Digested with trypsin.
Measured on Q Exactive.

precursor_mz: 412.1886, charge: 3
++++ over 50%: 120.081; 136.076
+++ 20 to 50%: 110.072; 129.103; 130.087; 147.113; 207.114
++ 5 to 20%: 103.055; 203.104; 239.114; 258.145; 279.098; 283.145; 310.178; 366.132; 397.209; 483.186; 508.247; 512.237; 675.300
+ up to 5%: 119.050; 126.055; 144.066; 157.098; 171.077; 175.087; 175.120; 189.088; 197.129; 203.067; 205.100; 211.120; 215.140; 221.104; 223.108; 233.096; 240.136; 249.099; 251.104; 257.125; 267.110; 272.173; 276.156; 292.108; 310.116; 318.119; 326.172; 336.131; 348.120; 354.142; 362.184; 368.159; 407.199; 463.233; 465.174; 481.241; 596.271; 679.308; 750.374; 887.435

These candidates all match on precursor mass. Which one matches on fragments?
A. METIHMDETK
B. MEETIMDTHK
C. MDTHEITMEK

Option C, MDTHEITMEK. Ion matches (b and y): 1 for A, 1 for B and 7 for C.

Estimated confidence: 99%
Peak labels:
110.072  imm. H
129.103  y1-H2O
130.087  y1-NH3
147.113  y1
258.145  y2-H2O
276.156  y2
336.131  internal DTH-H2O
348.120  b3
354.142  internal DTH
368.159  internal THE
407.199  y3
481.241  internal THEI
483.186  internal DTHE
508.247  y4
750.374  y6
887.435  y7